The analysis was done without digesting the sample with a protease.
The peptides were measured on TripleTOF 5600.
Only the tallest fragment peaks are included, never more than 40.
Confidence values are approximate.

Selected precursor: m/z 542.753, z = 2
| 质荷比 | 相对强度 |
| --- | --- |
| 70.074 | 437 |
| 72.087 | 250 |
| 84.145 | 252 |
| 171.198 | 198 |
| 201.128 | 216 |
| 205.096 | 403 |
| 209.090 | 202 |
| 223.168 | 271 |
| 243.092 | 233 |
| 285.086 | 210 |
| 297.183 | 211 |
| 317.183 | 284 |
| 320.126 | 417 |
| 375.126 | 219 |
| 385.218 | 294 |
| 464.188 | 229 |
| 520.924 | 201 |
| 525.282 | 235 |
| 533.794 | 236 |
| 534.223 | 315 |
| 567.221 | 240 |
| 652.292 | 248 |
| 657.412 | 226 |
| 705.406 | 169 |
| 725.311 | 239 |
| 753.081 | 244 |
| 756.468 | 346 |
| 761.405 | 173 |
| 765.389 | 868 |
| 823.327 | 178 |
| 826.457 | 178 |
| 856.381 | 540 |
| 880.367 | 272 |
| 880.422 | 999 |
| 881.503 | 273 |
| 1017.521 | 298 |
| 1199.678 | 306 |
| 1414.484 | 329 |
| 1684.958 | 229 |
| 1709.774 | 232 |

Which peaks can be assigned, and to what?
* 205.096 = y1
* 320.126 = y2
* 856.381 = y7
* 385.218 = b3
* 765.389 = b7
* 880.422 = b8

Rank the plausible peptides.
VERPPADDW
Assignment confidence: secure, 98%
Alternative assignments: none

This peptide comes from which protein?
Chromodomain-helicase-DNA-binding protein 7 (CHD7, Q9P2D1), residues 945 to 953.

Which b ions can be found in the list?
b3, b7 and b8.

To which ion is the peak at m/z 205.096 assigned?
Assignment for m/z 205.096: y1, i.e. the last residue (W), charge 1+.

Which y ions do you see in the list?
y1, y2 and y7.